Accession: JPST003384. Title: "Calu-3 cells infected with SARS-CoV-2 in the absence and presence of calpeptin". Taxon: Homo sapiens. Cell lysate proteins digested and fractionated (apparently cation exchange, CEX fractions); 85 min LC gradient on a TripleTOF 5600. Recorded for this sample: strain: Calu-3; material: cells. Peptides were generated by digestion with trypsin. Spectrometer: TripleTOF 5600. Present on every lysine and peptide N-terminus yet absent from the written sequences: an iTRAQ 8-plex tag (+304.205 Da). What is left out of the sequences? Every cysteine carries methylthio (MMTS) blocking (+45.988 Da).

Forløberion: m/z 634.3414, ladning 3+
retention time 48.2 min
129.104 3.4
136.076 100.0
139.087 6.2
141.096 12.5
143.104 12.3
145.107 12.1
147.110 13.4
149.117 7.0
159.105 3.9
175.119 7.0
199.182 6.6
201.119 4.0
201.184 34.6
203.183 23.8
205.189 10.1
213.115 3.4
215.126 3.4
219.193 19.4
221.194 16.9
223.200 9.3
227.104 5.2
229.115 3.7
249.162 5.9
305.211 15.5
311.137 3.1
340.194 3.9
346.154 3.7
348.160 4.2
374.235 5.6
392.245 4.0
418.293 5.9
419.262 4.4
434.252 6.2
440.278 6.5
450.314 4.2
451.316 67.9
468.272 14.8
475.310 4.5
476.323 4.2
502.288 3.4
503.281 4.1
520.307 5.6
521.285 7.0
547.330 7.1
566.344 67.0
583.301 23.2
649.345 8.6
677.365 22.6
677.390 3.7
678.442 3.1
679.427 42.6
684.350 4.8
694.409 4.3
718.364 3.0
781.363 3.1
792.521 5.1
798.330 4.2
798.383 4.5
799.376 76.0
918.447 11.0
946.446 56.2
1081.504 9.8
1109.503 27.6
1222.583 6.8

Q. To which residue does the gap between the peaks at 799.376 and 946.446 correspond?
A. For a gap of 147.070, the match is phenylalanine (F), with residue mass 147.068.

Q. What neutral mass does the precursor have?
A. Applying (m/z − 1.00728) × 3 yields 1900.002 Da.

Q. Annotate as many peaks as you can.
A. 136.076 immonium Y, 305.211 whole tag, 311.137 FY internal, 440.278 a1, 451.316 y1, 468.272 b1, 566.344 y2, 583.301 b2, 679.427 y3, 684.350 b3, 781.363 b4-H2O, 799.376 b4, 918.447 a5, 946.446 b5, 1081.504 a6, 1109.503 b6, 1222.583 b7

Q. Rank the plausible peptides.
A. YDTDFYILDK [confident]

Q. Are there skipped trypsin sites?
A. It has none.

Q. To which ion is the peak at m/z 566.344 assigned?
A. At m/z 566.344 the ion is y2, which denotes the last 2 residues (DK), charge 1+.

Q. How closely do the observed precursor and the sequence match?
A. The error is -2.9 ppm, given a calculated m/z of 634.3433.